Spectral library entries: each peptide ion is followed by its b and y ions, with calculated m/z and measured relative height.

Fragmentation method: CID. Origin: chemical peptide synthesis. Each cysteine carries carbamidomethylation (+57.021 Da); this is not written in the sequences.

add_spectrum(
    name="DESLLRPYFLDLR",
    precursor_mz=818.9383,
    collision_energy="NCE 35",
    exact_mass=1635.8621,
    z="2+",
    masses=[245.077, 288.203, 332.109, 403.230, 406.219, 445.193, 462.253, 516.314, 540.303, 558.277, 561.285, 596.846, 617.827, 653.388, 663.382, 675.340, 696.904, 714.378, 731.882, 761.425, 811.431, 826.446, 923.499, 974.494, 1079.600, 1121.563, 1192.684, 1234.647, 1305.768, 1349.674, 1392.800, 1462.758],
    heights=[1, 34, 1, 1, 1, 1, 1, 1, 1, 1, 1, 1, 1, 1, 1, 1, 14, 4, 1, 32, 1, 1, 9, 1, 1, 1, 1, 10, 1, 100, 1, 3],
    ion=["b(2)+", "y(2)+", "b(3)+", "y(3)+", "b(7)++", "b(4)+", "y(7)++", "y(4)+", "y(8)++", "b(5)+", "b(9)++", "y(9)++", "b(10)++", "y(10)++", "y(5)+", "b(11)++", "y(11)++", "b(6)+", "b(12)++", "y(12)++", "b(7)+", "y(6)+", "y(7)+", "b(8)+", "y(8)+", "b(9)+", "y(9)+", "b(10)+", "y(10)+", "b(11)+", "y(11)+", "b(12)+"]
)

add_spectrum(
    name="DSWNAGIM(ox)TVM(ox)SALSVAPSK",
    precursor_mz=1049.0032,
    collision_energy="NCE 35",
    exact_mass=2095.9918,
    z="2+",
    masses=[331.198, 389.146, 402.235, 501.303, 503.188, 553.300, 574.226, 588.335, 631.247, 677.341, 701.419, 744.331, 772.456, 797.913, 854.934, 859.488, 891.367, 947.974, 991.490, 992.414, 1006.524, 1091.483, 1105.592, 1206.640, 1238.518, 1325.550, 1353.675, 1396.587, 1466.759, 1509.671, 1523.781, 1594.818, 1596.703, 1695.772, 1708.861, 1766.809, 1863.862, 1950.894],
    heights=[26, 5, 60, 14, 6, 11, 22, 36, 15, 13, 30, 24, 14, 20, 35, 30, 28, 21, 45, 26, 94, 17, 20, 35, 23, 10, 100, 15, 23, 31, 49, 19, 12, 39, 3, 50, 1, 7],
    ion=["y(3)+", "b(3)+", "y(4)+", "y(5)+", "b(4)+", "y(11)++", "b(5)+", "y(6)+", "b(6)+", "y(13)++", "y(7)+", "b(7)+", "y(8)+", "y(16)++", "y(17)++", "y(9)+", "b(8)+", "y(18)++", "y(19)++", "b(9)+", "y(10)+", "b(10)+", "y(11)+", "y(12)+", "b(11)+", "b(12)+", "y(13)+", "b(13)+", "y(14)+", "b(14)+", "y(15)+", "y(16)+", "b(15)+", "b(16)+", "y(17)+", "b(17)+", "b(18)+", "b(19)+"]
)

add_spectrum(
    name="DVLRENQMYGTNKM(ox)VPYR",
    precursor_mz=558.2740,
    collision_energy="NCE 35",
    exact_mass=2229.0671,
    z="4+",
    masses=[175.119, 215.103, 218.121, 270.483, 307.169, 308.497, 328.187, 338.182, 341.173, 342.180, 361.187, 364.190, 405.221, 428.220, 435.235, 459.221, 462.242, 484.288, 493.740, 501.908, 512.766, 517.252, 534.303, 539.922, 541.277, 566.264, 575.271, 599.287, 603.782, 622.808, 634.970, 654.306, 681.339, 685.992, 688.328, 705.687, 711.328, 727.373, 752.358, 775.375, 809.434, 848.893, 855.432, 898.427, 923.477, 986.472, 1008.493, 1024.524, 1028.485, 1081.546, 1149.536, 1206.557, 1307.605, 1421.648, 1549.743],
    heights=[5, 12, 2, 2, 1, 1, 4, 3, 2, 1, 1, 2, 2, 42, 25, 11, 2, 7, 25, 10, 6, 7, 8, 11, 54, 43, 7, 9, 6, 100, 31, 4, 10, 31, 43, 15, 3, 6, 4, 10, 1, 16, 17, 4, 1, 6, 1, 1, 1, 1, 1, 1, 1, 1, 1],
    ion=["y(1)+", "b(2)+", "y(3)++", "y(6)+++", "b(5)++", "y(7)+++", "b(3)+", "y(2)+", "y(5)++", "y(8)+++", "y(9)+++", "b(6)++", "y(6)++", "b(7)++", "y(3)+", "y(11)+++", "y(7)++", "b(4)+", "b(8)++", "y(12)+++", "y(8)++", "b(13)+++", "y(4)+", "y(13)+++", "y(9)++", "b(14)+++", "b(9)++", "b(15)+++", "b(10)++", "y(10)++", "y(15)+++", "b(11)++", "y(5)+", "b(17)+++", "y(11)++", "y(17)+++", "b(12)++", "b(6)+", "y(12)++", "b(13)++", "y(6)+", "b(14)++", "b(7)+", "b(15)++", "y(7)+", "b(8)+", "y(16)++", "y(8)+", "b(17)++", "y(9)+", "b(9)+", "b(10)+", "b(11)+", "b(12)+", "b(13)+"]
)

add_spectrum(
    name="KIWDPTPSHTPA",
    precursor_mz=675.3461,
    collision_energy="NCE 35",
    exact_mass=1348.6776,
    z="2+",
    masses=[242.186, 288.155, 305.153, 371.200, 404.203, 419.727, 425.214, 428.266, 463.243, 512.246, 531.772, 543.293, 554.757, 582.296, 609.299, 611.299, 630.822, 640.345, 710.347, 741.393, 807.400, 838.446, 922.427, 925.478, 1062.537, 1108.506, 1163.584, 1221.590],
    heights=[2, 6, 1, 1, 1, 1, 2, 7, 1, 1, 6, 100, 1, 65, 20, 4, 19, 5, 2, 12, 68, 1, 13, 3, 12, 12, 70, 6],
    ion=["b(2)+", "y(3)+", "y(6)++", "b(6)++", "y(8)++", "b(7)++", "y(4)+", "b(3)+", "b(8)++", "y(5)+", "b(9)++", "b(4)+", "y(10)++", "b(10)++", "y(6)+", "y(11)++", "b(11)++", "b(5)+", "y(7)+", "b(6)+", "y(8)+", "b(7)+", "y(9)+", "b(8)+", "b(9)+", "y(10)+", "b(10)+", "y(11)+"]
)

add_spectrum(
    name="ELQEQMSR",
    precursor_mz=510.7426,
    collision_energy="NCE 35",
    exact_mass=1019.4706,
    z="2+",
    masses=[175.119, 243.134, 261.129, 262.151, 371.193, 389.679, 393.191, 446.221, 500.235, 521.250, 628.294, 650.293, 759.334, 778.351, 846.366, 891.435],
    heights=[26, 9, 4, 100, 11, 33, 62, 6, 9, 52, 11, 58, 11, 25, 12, 2],
    ion=["y(1)+", "b(2)+", "y(4)++", "y(2)+", "b(3)+", "y(6)++", "y(3)+", "y(7)++", "b(4)+", "y(4)+", "b(5)+", "y(5)+", "b(6)+", "y(6)+", "b(7)+", "y(7)+"]
)

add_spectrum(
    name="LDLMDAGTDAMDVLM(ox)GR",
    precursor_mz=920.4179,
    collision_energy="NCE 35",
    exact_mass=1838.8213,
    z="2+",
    masses=[342.202, 379.176, 454.720, 473.243, 492.260, 512.234, 562.757, 588.270, 591.268, 591.328, 659.307, 684.300, 706.355, 716.328, 749.820, 806.362, 817.376, 837.396, 908.433, 932.403, 1003.440, 1023.460, 1124.507, 1134.481, 1181.529, 1249.508, 1252.566, 1348.576, 1367.593, 1461.660, 1498.633, 1608.695, 1611.718, 1665.717, 1726.745],
    heights=[8, 20, 2, 4, 35, 1, 1, 15, 23, 23, 25, 4, 52, 12, 17, 27, 18, 40, 34, 10, 18, 54, 33, 19, 100, 13, 44, 22, 48, 13, 4, 12, 1, 2, 1],
    ion=["b(3)+", "y(3)+", "y(8)++", "b(4)+", "y(4)+", "y(9)++", "y(10)++", "b(5)+", "y(11)++", "y(5)+", "b(6)+", "y(13)++", "y(6)+", "b(7)+", "y(14)++", "y(15)++", "b(8)+", "y(7)+", "y(8)+", "b(9)+", "b(10)+", "y(9)+", "y(10)+", "b(11)+", "y(11)+", "b(12)+", "y(12)+", "b(13)+", "y(13)+", "b(14)+", "y(14)+", "b(15)+", "y(15)+", "b(16)+", "y(16)+"]
)

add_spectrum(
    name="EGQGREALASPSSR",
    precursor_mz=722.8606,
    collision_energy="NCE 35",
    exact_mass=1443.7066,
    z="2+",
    masses=[262.151, 315.130, 349.183, 359.198, 372.151, 421.212, 446.236, 459.238, 500.246, 528.253, 533.268, 537.289, 548.773, 565.799, 592.289, 604.305, 629.829, 657.295, 658.339, 717.389, 728.332, 788.426, 841.416, 912.453, 917.469, 999.485, 1073.570, 1096.538, 1130.591, 1183.570, 1258.650, 1270.602, 1315.671],
    heights=[1, 1, 1, 1, 1, 1, 12, 1, 1, 5, 13, 1, 1, 4, 1, 12, 6, 6, 100, 6, 1, 16, 5, 10, 14, 14, 1, 1, 1, 2, 1, 4, 2],
    ion=["y(2)+", "b(3)+", "y(3)+", "y(7)++", "b(4)+", "b(8)++", "y(4)+", "y(9)++", "b(10)++", "b(5)+", "y(5)+", "y(10)++", "b(11)++", "y(11)++", "b(12)++", "y(6)+", "y(12)++", "b(6)+", "y(13)++", "y(7)+", "b(7)+", "y(8)+", "b(8)+", "b(9)+", "y(9)+", "b(10)+", "y(10)+", "b(11)+", "y(11)+", "b(12)+", "y(12)+", "b(13)+", "y(13)+"]
)

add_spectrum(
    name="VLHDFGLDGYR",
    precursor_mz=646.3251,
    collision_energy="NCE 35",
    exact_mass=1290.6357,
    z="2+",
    masses=[213.160, 306.661, 312.161, 335.171, 338.182, 350.219, 395.204, 414.206, 449.227, 465.246, 510.231, 540.249, 559.269, 596.791, 612.314, 623.315, 669.336, 680.336, 782.420, 827.405, 897.446, 942.432, 954.468, 1079.490, 1117.531, 1192.575],
    heights=[1, 1, 1, 1, 1, 6, 11, 1, 1, 5, 3, 100, 1, 10, 5, 3, 1, 10, 3, 14, 7, 21, 1, 6, 1, 1],
    ion=["b(2)+", "b(5)++", "y(5)++", "b(6)++", "y(2)+", "b(3)+", "y(3)+", "y(7)++", "b(8)++", "b(4)+", "y(4)+", "y(9)++", "b(10)++", "y(10)++", "b(5)+", "y(5)+", "b(6)+", "y(6)+", "b(7)+", "y(7)+", "b(8)+", "y(8)+", "b(9)+", "y(9)+", "b(10)+", "y(10)+"]
)

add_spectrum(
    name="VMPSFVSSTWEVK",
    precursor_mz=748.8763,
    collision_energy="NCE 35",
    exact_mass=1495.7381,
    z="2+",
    masses=[231.116, 246.181, 328.169, 375.195, 375.224, 415.201, 418.711, 468.245, 541.779, 561.303, 562.269, 585.295, 633.822, 661.338, 662.351, 699.342, 835.402, 836.415, 935.483, 936.450, 1082.552, 1122.529, 1169.584, 1251.571, 1266.636, 1350.640, 1397.677],
    heights=[1, 1, 1, 1, 1, 1, 1, 1, 1, 1, 1, 1, 100, 3, 1, 2, 1, 5, 4, 1, 1, 1, 1, 1, 8, 1, 1],
    ion=["b(2)+", "y(2)+", "b(3)+", "y(6)++", "y(3)+", "b(4)+", "y(7)++", "y(8)++", "y(9)++", "y(4)+", "b(5)+", "y(10)++", "y(11)++", "b(6)+", "y(5)+", "y(12)++", "b(8)+", "y(7)+", "y(8)+", "b(9)+", "y(9)+", "b(10)+", "y(10)+", "b(11)+", "y(11)+", "b(12)+", "y(12)+"]
)

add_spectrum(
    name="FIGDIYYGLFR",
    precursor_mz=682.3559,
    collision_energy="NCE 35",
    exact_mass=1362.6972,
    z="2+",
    masses=[261.160, 318.181, 322.187, 328.182, 433.208, 435.271, 466.255, 492.293, 546.292, 552.280, 608.822, 655.356, 709.356, 818.420, 872.419, 929.440, 931.504, 1042.524, 1046.531, 1103.552, 1189.593, 1216.636],
    heights=[14, 3, 10, 1, 19, 5, 1, 29, 28, 2, 5, 36, 12, 84, 11, 3, 24, 8, 7, 100, 4, 2],
    ion=["b(2)+", "b(3)+", "y(2)+", "y(5)++", "b(4)+", "y(3)+", "y(7)++", "y(4)+", "b(5)+", "y(9)++", "y(10)++", "y(5)+", "b(6)+", "y(6)+", "b(7)+", "b(8)+", "y(7)+", "b(9)+", "y(8)+", "y(9)+", "b(10)+", "y(10)+"]
)